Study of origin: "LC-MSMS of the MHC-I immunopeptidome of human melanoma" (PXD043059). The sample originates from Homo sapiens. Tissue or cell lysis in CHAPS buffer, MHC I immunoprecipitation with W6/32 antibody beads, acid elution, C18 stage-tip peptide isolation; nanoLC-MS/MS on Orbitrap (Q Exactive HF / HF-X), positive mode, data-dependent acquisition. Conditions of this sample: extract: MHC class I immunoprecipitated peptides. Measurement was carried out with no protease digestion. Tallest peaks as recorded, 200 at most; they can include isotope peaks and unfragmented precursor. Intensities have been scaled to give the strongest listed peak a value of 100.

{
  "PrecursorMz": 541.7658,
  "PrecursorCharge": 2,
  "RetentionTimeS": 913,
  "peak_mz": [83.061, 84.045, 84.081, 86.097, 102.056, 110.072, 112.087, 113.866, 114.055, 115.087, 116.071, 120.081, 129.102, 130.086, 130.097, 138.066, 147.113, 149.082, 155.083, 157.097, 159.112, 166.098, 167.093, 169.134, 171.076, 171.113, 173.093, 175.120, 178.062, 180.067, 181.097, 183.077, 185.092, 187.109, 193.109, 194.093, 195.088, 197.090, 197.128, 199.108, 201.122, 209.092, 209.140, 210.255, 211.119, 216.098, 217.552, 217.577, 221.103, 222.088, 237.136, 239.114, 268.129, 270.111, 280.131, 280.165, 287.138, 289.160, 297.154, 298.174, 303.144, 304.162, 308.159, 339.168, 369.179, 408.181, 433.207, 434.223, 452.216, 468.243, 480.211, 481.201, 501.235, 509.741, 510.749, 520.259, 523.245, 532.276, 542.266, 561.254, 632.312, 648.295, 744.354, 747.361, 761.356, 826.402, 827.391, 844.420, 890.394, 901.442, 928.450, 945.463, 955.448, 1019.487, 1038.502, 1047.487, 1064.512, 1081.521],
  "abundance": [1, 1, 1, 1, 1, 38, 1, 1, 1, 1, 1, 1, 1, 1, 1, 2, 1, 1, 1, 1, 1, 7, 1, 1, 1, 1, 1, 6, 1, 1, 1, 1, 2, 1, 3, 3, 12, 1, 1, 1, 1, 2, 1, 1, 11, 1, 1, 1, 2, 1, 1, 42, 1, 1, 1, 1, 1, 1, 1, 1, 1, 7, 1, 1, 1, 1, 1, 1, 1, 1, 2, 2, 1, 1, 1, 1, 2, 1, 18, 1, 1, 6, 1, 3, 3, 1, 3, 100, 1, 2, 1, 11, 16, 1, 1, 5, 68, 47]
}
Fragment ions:
mz,ion
84.05,imm(E-H2O)
102.06,imm(E)
110.07,imm(H)
112.09,imm(R-NH3)
159.11,internal VS-CO
169.13,internal PV-CO
171.11,internal TP-CO
175.12,y1
181.10,internal TP-H2O
187.11,internal VS
197.13,internal PV
199.11,internal TP
211.12,a2
216.10,internal SQ
221.10,b2-H2O
239.11,b2
280.17,internal TPV-H2O
287.14,y2-NH3
298.17,internal TPV
304.16,y2
433.21,y3
632.31,b6-H2O
648.30,y5
747.36,y6
761.36,b7-H2O
826.40,y7-H2O
827.39,y7-NH3
844.42,y7
890.39,b8-H2O
928.45,y8-NH3
945.46,y8
Putative peptide: HTPVSQEER
Probability: 99%
Other possibilities: n/a
Modified residues: none | Molecular formula: C44H71N15O17 | Calculated mass: 1081.5152 Da | Mass error: +1.7 ppm | Intensity explained: 53% | Cleavages seen: 7 of 8 | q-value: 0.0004 | Protein match: A-kinase anchor protein 9 (AKAP9, Q99996) | Residues: 794-802 | Species: Homo sapiens | Measured neutral mass: 1081.517 Da | Residues the ladder does not order: S5-Q6